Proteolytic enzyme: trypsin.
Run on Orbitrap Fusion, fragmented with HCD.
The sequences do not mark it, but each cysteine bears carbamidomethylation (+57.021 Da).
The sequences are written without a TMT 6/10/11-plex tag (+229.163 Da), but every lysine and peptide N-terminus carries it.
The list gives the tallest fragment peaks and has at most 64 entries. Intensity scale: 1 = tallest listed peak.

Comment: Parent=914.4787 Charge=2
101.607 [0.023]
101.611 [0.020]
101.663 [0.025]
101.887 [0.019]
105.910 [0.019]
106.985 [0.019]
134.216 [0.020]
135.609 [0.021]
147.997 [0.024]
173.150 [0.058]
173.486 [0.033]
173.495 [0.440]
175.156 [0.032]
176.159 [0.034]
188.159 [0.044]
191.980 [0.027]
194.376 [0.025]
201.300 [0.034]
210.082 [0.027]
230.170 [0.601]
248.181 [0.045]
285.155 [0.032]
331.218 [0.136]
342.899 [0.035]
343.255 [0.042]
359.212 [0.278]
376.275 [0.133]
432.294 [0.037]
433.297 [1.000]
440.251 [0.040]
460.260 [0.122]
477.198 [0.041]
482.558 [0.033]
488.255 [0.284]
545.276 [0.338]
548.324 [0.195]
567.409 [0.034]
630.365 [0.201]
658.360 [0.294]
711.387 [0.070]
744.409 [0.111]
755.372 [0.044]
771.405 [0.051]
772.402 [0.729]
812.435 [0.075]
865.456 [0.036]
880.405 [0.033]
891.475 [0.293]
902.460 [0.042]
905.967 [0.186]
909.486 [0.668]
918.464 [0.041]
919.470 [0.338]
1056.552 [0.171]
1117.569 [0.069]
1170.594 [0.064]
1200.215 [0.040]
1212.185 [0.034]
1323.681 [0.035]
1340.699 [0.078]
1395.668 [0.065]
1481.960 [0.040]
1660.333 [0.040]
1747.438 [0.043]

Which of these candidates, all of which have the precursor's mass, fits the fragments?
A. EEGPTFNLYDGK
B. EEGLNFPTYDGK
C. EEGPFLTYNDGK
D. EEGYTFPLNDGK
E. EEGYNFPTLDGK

B fits best. Matched b and y fragment ions: 10 for A, 17 for B, 8 for C, 8 for D and 8 for E.

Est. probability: 99%
Peak annotations: 230.170 whole tag | 285.155 GLN internal | 331.218 a1 | 359.212 b1 | 376.275 y1 | 433.297 y2 | 460.260 a2 | 477.198 PTYD internal | 488.255 b2 | 545.276 b3 | 548.324 y3 | 630.365 a4 | 658.360 b4 | 711.387 y4 | 744.409 a5 | 755.372 b5-NH3 | 772.402 b5 | 812.435 y5 | 891.475 y6-H2O | 905.967 p-NH3++ | 909.486 y6 | 919.470 b6 | 1056.552 y7 | 1117.569 b8 | 1170.594 y8 | 1323.681 y10-NH3 | 1340.699 y10 | 1395.668 b10